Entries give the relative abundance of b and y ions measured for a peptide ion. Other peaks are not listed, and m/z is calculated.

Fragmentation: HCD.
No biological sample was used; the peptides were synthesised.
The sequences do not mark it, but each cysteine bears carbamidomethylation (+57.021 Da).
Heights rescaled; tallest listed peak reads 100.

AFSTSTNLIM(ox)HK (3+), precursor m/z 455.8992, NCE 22
147.1128/1% = y1
219.1128/16% = b2
284.1717/2% = y2
306.1448/2% = b3
431.2071/4% = y3
436.7366/3% = y7^2+
480.2526/10% = y8^2+
530.7764/11% = y9^2+
544.2912/6% = y4
574.2924/100% = y10^2+
647.8267/9% = y11^2+
657.3752/2% = y5
771.4182/3% = y6
872.4658/2% = y7
959.4979/3% = y8

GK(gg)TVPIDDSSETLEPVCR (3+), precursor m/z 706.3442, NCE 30
175.1190/6% = y1
266.1390/12% = y4^2+
299.1714/2% = b5^2+
300.1666/7% = b2
335.1496/7% = y2
401.2143/6% = b3
434.2180/4% = y3
470.7404/2% = b8^2+
500.2827/21% = b4
531.2708/100% = y4
597.3355/2% = b5
660.3134/51% = y5
672.8175/2% = b12^2+
710.4196/4% = b6
773.3975/28% = y6
809.3749/9% = y14^2+
825.4465/2% = b7
874.4451/25% = y7
1003.4877/8% = y8
1027.5055/3% = b9
1090.5198/5% = y9
1114.5375/2% = b10
1177.5518/2% = y10
1243.5801/2% = b11
1344.6278/2% = b12
1407.6056/2% = y12

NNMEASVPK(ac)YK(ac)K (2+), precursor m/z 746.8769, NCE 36
147.1128/2% = y1
229.0931/53% = b2
317.2183/22% = y2
360.1336/15% = b3
480.2816/29% = y3
489.1762/4% = b4
650.3872/9% = y4
747.4399/100% = y5
846.5084/7% = y6
933.5404/10% = y7
1004.5775/12% = y8
1133.6201/6% = y9
1264.6606/2% = y10

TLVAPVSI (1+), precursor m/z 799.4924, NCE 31
215.1390/40% = b2
219.1339/20% = y2
314.2074/51% = b3
318.2024/5% = y3
385.2445/14% = b4
415.2551/100% = y4
482.2973/8% = b5
486.2922/24% = y5

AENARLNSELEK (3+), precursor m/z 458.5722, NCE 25
147.1128/2% = y1
201.0870/14% = b2
276.1554/1% = y2
389.2395/2% = y3
494.7747/2% = y8^2+
530.2933/9% = y9^2+
587.3148/100% = y10^2+
605.3141/2% = y5
651.8361/21% = y11^2+

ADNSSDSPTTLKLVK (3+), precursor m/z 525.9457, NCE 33
147.1128/53% = y1
187.0713/69% = b2
246.1812/29% = y2
301.1143/11% = b3
351.2496/5% = y6^2+
359.2653/25% = y3
388.1463/7% = b4
401.7735/5% = y7^2+
450.2999/89% = y8^2+
487.3603/31% = y4
493.8159/63% = y9^2+
551.3293/28% = y10^2+
594.8453/31% = y11^2+
600.4443/21% = y5
638.3614/37% = y12^2+
677.2373/1% = b7
695.3828/14% = y13^2+
701.4920/40% = y6
752.8963/7% = y14^2+
802.5397/40% = y7
899.5924/100% = y8
986.6245/31% = y9
1101.6514/22% = y10
1188.6835/14% = y11
1275.7155/3% = y12

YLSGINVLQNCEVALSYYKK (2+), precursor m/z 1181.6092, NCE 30
275.2078/33% = y2
277.1547/25% = b2
364.1867/8% = b3
421.2082/25% = b4
438.2711/33% = y3
534.2922/25% = b5
601.3344/33% = y4
648.3351/25% = b6
688.3665/75% = y5
747.4036/50% = b7
801.4505/33% = y6
872.4876/58% = y7
914.9667/33% = y15^2+
971.5560/25% = y8
988.5462/17% = b9
1000.0195/17% = y17^2+
1043.5355/42% = y18^2+
1100.5986/25% = y9
1108.5564/8% = b19^2+
1260.6293/25% = y10
1374.6722/75% = y11
1502.7308/75% = y12
1615.8148/100% = y13
1828.9261/33% = y15

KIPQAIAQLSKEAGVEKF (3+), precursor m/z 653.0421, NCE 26
242.1863/15% = b2
294.1812/2% = y2
745.9143/5% = y14^2+
767.9512/2% = b15^2+
832.4725/10% = b16^2+
858.4700/100% = y16^2+
915.0120/7% = y17^2+

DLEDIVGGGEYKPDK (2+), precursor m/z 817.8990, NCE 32
147.1128/13% = y1
229.1183/72% = b2
262.1397/8% = y2
358.1609/39% = b3
359.1925/45% = y3
473.1878/100% = b4
475.7325/3% = y9^2+
487.2875/14% = y4
525.2667/3% = y10^2+
586.2719/23% = b5
639.3223/3% = y12^2+
650.3508/11% = y5
685.3403/4% = b6
703.8436/5% = y13^2+
779.3934/1% = y6
836.4149/6% = y7
893.4363/16% = y8
950.4578/79% = y9
1049.5262/62% = y10
1162.6102/10% = y11
1277.6372/12% = y12
1406.6798/7% = y13